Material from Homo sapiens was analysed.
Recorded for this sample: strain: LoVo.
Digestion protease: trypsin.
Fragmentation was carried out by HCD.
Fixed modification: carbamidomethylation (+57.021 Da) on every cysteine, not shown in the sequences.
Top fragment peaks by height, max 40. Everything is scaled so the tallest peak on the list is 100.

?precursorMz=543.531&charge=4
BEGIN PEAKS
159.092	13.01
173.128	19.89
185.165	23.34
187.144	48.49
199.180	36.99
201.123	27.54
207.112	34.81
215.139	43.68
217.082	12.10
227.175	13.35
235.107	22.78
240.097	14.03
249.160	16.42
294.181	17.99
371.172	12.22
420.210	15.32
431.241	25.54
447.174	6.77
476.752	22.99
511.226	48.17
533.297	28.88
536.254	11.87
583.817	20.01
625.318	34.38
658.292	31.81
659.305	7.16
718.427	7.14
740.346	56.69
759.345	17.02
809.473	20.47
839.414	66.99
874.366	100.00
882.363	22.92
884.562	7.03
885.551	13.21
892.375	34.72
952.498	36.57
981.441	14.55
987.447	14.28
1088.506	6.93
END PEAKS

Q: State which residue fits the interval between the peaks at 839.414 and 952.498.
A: Gap: 113.084 | Match: leucine or isoleucine (L/I) | Residue mass: 113.084

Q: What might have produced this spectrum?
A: EQDRFTDITLIVDGHHFK (0.99)

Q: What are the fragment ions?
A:
m/z 294.181: y2
m/z 431.241: y3
m/z 625.318: y5
m/z 740.346: y6
m/z 839.414: y7
m/z 420.210: y7^2+
m/z 952.498: y8
m/z 476.752: y8^2+
m/z 533.297: y9^2+
m/z 583.817: y10^2+
m/z 892.375: b7
m/z 240.097: b2-H2O
m/z 511.226: b4-H2O
m/z 658.292: b5-H2O
m/z 759.345: b6-H2O
m/z 874.366: b7-H2O
m/z 987.447: b8-H2O
m/z 1088.506: b9-H2O
m/z 187.144: int IT-CO
m/z 199.180: int LI-CO
m/z 215.139: int IT
m/z 217.082: int TD
m/z 227.175: int LI
m/z 447.174: int DGHH

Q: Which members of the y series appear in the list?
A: y2, y3, y5, y6, y7, y8, y9 and y10.

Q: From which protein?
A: Zinc finger protein 131 (ZNF131, P52739), residues 29 to 46.

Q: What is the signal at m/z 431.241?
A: m/z 431.241 is y3: the last 3 residues (HFK), charge 1+.